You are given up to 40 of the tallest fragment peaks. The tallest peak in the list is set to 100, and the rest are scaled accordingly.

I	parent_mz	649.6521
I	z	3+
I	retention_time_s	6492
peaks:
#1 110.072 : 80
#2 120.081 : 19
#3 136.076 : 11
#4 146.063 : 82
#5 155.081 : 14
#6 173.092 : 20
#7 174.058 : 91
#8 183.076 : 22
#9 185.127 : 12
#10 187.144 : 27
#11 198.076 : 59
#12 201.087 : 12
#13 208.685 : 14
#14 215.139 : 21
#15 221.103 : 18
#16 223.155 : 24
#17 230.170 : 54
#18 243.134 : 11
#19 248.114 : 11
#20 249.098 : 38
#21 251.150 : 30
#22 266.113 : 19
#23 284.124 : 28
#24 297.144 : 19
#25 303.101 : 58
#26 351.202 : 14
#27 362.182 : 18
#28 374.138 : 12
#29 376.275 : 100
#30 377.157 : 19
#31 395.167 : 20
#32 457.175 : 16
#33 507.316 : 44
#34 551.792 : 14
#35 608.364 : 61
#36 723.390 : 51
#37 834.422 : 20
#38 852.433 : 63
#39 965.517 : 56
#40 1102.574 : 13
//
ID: [Acetyl]-MEATLEQHLEDTMK[TMT6plex]
Confidence: confident, 99%
Other contenders: n/a
PTMs: acetylation on the N-terminus and a TMT 6/10/11-plex tag on K14
Calculated mass: 1945.9328 Da
Error: +0.9 ppm
Matched intensity: 79%
Bonds covered: 10 of 13
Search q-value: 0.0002
From protein: Ragulator complex protein LAMTOR5 (LAMTOR5, O43504)
Residues the ladder does not order: T4-Q7
Fragment ions:
376.275: y1
507.316: y2
608.364: y3
723.390: y4
852.433: y5
965.517: y6
1102.574: y7
551.792: y7^2
174.058: b1
303.101: b2
374.138: b3
834.422: y5-H2O
457.175: b4-H2O
146.063: a1
155.081: int. AT-H2O
173.092: int. AT
183.076: int. EA-H2O
187.144: int. TL-CO
201.087: int. EA
215.139: int. TL
223.155: int. HL-CO
243.134: int. LE
251.150: int. HL
377.157: int. EQH-H2O
395.167: int. EQH
110.072: imm(H)
230.170: whole tag

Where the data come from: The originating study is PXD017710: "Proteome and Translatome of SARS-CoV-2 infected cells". Source organism: Homo sapiens. Experimental condition: run type: fraction series; material: cells; fraction: 1. The protein sample was treated with trypsin for digestion. MS/MS on Q Exactive HF, fragmentation by HCD.